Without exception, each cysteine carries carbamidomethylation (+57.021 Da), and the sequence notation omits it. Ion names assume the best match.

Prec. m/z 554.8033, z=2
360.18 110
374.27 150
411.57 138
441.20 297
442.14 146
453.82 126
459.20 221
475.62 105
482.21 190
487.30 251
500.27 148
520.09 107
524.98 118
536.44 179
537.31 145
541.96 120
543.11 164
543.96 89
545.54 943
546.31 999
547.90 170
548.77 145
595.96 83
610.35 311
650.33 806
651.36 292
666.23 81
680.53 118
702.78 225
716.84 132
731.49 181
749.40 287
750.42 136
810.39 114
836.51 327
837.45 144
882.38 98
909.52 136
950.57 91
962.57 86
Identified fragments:
prec-H2O 2+	545.54
y_5	650.33
y_7	836.51
b_5-H2O	441.20
y_5 isotope	651.36
y_6	749.40
y_4	487.30
b_5	459.20
y_3	374.27
y_7 isotope	837.45
y_6 isotope	750.42
b_4	360.18
y_8	950.57
b_9	962.57
Sequence: TGNSVYLNIK
Conf.: high, 99%
Precursor error: -0.3 ppm | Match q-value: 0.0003 | Neutral mass: 1107.592 Da | Order taken from the database: T1-G2, N8-I9

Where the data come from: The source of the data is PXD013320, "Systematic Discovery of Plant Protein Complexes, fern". The sample comes from Ceratopteris richardii. The sample: run type: fraction series; material: frond extract; extract: native extract, size exclusion chromatography. Digestion: trypsin. MS/MS acquired on Orbitrap Fusion. Low-resolution MS/MS; allow 0.5 m/z on fragment masses.